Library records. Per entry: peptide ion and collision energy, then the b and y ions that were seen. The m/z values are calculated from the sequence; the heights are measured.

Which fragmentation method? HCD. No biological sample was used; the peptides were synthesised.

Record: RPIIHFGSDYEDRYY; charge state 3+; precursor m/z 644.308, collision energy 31
1. 1314.527: 22% (y10)
2. 1167.459: 61% (y9)
3. 1110.438: 20% (y8)
4. 1023.405: 16% (y7)
5. 908.378: 34% (y6)
6. 887.907: 4% (y14^2+)
7. 782.839: 1% (y12^2+)
8. 764.457: 3% (b6)
9. 745.315: 28% (y5)
10. 726.297: 9% (y11^2+)
11. 715.839: 17% (b12^2+)
12. 658.325: 8% (b11^2+)
13. 657.767: 4% (y10^2+)
14. 617.388: 100% (b5)
15. 616.273: 26% (y4)
16. 593.804: 7% (b10^2+)
17. 512.272: 59% (b9^2+)
18. 501.246: 38% (y3)
19. 480.329: 81% (b4)
20. 454.759: 9% (b8^2+)
21. 454.693: 1% (y6^2+)
22. 411.243: 24% (b7^2+)
23. 382.732: 13% (b6^2+)
24. 367.245: 11% (b3)
25. 309.198: 82% (b5^2+)
26. 254.161: 1% (b2)

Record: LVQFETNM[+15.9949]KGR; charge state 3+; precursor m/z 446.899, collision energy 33
1. 998.472: 51% (y8)
2. 851.404: 90% (y7)
3. 722.361: 97% (y6)
4. 621.314: 51% (y5)
5. 613.303: 21% (y10^2+)
6. 563.769: 41% (y9^2+)
7. 507.271: 31% (y4)
8. 499.740: 100% (y8^2+)
9. 426.206: 38% (y7^2+)
10. 361.684: 82% (y6^2+)
11. 360.235: 56% (y3)
12. 341.218: 8% (b3)
13. 311.160: 18% (y5^2+)
14. 254.139: 5% (y4^2+)
15. 232.140: 77% (y2)
16. 213.160: 74% (b2)
17. 175.119: 28% (y1)

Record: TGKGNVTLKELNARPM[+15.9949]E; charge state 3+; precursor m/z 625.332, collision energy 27
1. 975.456: 50% (y8)
2. 846.414: 50% (y7)
3. 794.412: 100% (y14^2+)
4. 771.436: 50% (b8)
5. 733.330: 67% (y6)
6. 659.345: 33% (y11^2+)
7. 658.352: 33% (b7)
8. 571.332: 50% (b11^2+)
9. 557.304: 33% (b6)
10. 552.279: 33% (y9^2+)
11. 548.250: 17% (y4)
12. 514.790: 50% (b10^2+)
13. 392.149: 33% (y3)
14. 148.060: 50% (y1)

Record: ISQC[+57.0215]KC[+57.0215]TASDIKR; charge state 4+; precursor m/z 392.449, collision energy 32
1. 950.472: 29% (y8)
2. 790.442: 23% (y7)
3. 689.394: 36% (y6)
4. 619.803: 22% (y10^2+)
5. 618.357: 100% (y5)
6. 539.787: 11% (y9^2+)
7. 531.325: 33% (y4)
8. 485.234: 5% (y12^3+)
9. 475.740: 7% (y8^2+)
10. 416.298: 51% (y3)
11. 413.538: 4% (y10^3+)
12. 395.725: 5% (y7^2+)
13. 345.201: 6% (y6^2+)
14. 309.682: 16% (y5^2+)
15. 303.214: 52% (y2)
16. 266.166: 7% (y4^2+)
17. 208.653: 51% (y3^2+)
18. 201.123: 8% (b2)
19. 175.119: 50% (y1)

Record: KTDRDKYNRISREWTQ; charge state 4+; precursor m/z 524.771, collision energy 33
1. 740.886: 6% (y11^2+)
2. 676.839: 3% (y10^2+)
3. 656.661: 100% (y15^3+)
4. 650.670: 13% (b15^3+)
5. 622.978: 13% (y14^3+)
6. 616.305: 2% (b5)
7. 584.636: 10% (y13^3+)
8. 308.656: 2% (b5^2+)
9. 248.124: 5% (y2)
10. 147.076: 21% (y1)

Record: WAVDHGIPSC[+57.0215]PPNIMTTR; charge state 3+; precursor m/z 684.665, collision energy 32
1. 1273.603: 4% (y11)
2. 1176.550: 2% (y10)
3. 1123.499: 10% (b10)
4. 1089.518: 3% (y9)
5. 963.468: 3% (b9)
6. 933.453: 2% (y17^2+)
7. 929.487: 55% (y8)
8. 897.935: 1% (y16^2+)
9. 876.436: 2% (b8)
10. 838.390: 1% (b15^2+)
11. 832.435: 51% (y7)
12. 779.383: 47% (b7)
13. 735.382: 13% (y6)
14. 666.299: 14% (b6)
15. 637.305: 4% (y11^2+)
16. 621.339: 8% (y5)
17. 609.278: 6% (b5)
18. 562.253: 2% (b10^2+)
19. 545.263: 3% (y9^2+)
20. 508.255: 17% (y4)
21. 482.238: 2% (b9^2+)
22. 465.247: 100% (y8^2+)
23. 438.722: 2% (b8^2+)
24. 416.721: 16% (y7^2+)
25. 377.214: 5% (y3)
26. 311.173: 1% (y5^2+)
27. 276.167: 2% (y2)
28. 258.124: 3% (b2)
29. 175.119: 7% (y1)

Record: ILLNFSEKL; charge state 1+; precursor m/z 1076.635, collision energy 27
1. 963.551: 52% (y8)
2. 945.540: 100% (b8)
3. 850.467: 89% (y7)
4. 817.445: 71% (b7)
5. 737.383: 93% (y6)
6. 688.403: 18% (b6)
7. 623.340: 75% (y5)
8. 601.371: 65% (b5)
9. 476.271: 67% (y4)
10. 454.302: 40% (b4)
11. 389.239: 11% (y3)
12. 340.259: 17% (b3)
13. 260.197: 25% (y2)
14. 227.175: 29% (b2)

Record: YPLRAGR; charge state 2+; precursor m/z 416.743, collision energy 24
1. 669.415: 12% (y6)
2. 658.367: 26% (b6)
3. 572.363: 16% (y5)
4. 530.309: 12% (b4)
5. 459.279: 8% (y4)
6. 374.207: 4% (b3)
7. 335.211: 100% (y6^2+)
8. 303.178: 24% (y3)
9. 286.685: 11% (y5^2+)
10. 261.123: 15% (b2)
11. 232.140: 4% (y2)
12. 230.143: 7% (y4^2+)
13. 175.119: 31% (y1)

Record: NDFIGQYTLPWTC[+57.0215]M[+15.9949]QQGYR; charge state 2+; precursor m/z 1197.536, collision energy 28
1. 1904.842: 1% (y15)
2. 1719.762: 3% (y13)
3. 1556.698: 7% (y12)
4. 1455.651: 10% (y11)
5. 1342.567: 100% (y10)
6. 1245.514: 3% (y9)
7. 1059.435: 13% (y8)
8. 1052.505: 12% (b9)
9. 1009.467: 2% (y16^2+)
10. 958.387: 8% (y7)
11. 939.421: 8% (b8)
12. 860.385: 2% (y13^2+)
13. 838.373: 12% (b7)
14. 798.356: 1% (y6)
15. 675.310: 8% (b6)
16. 671.787: 4% (y10^2+)
17. 651.321: 2% (y5)
18. 547.251: 4% (b5)
19. 523.262: 4% (y4)
20. 490.230: 11% (b4)
21. 395.204: 7% (y3)
22. 377.146: 33% (b3)
23. 338.182: 1% (y2)
24. 230.077: 6% (b2)
25. 175.119: 4% (y1)

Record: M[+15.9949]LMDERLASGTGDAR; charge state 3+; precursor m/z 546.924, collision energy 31
1. 1247.597: 2% (y12)
2. 847.427: 2% (y9)
3. 746.365: 10% (y14^2+)
4. 734.343: 7% (y8)
5. 689.823: 53% (y13^2+)
6. 663.306: 16% (y7)
7. 624.302: 30% (y12^2+)
8. 576.274: 10% (y6)
9. 566.789: 41% (y11^2+)
10. 519.252: 4% (y5)
11. 507.194: 1% (b4)
12. 502.268: 7% (y10^2+)
13. 488.733: 1% (b8^2+)
14. 453.215: 2% (b7^2+)
15. 418.204: 7% (y4)
16. 396.673: 2% (b6^2+)
17. 392.167: 9% (b3)
18. 361.183: 1% (y3)
19. 261.127: 21% (b2)
20. 260.130: 1% (y5^2+)
21. 246.156: 100% (y2)
22. 175.119: 11% (y1)

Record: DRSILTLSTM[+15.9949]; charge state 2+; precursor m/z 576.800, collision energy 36
1. 987.547: 8% (b9)
2. 886.499: 15% (b8)
3. 799.467: 30% (b7)
4. 686.383: 19% (b6)
5. 585.336: 14% (b5)
6. 519.287: 2% (y9^2+)
7. 472.251: 6% (b4)
8. 467.217: 2% (y4)
9. 359.167: 3% (b3)
10. 354.133: 14% (y3)
11. 343.695: 1% (b6^2+)
12. 272.135: 3% (b2)
13. 267.101: 48% (y2)
14. 166.053: 100% (y1)

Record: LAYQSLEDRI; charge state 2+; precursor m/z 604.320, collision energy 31
1. 1094.548: 20% (y9)
2. 1023.511: 38% (y8)
3. 860.447: 43% (y7)
4. 732.389: 100% (y6)
5. 645.357: 21% (y5)
6. 563.282: 2% (b5)
7. 538.772: 1% (b9^2+)
8. 532.273: 20% (y4)
9. 512.259: 15% (y8^2+)
10. 476.250: 3% (b4)
11. 430.727: 5% (y7^2+)
12. 403.230: 10% (y3)
13. 348.192: 8% (b3)
14. 288.203: 8% (y2)
15. 185.128: 26% (b2)
16. 132.102: 1% (y1)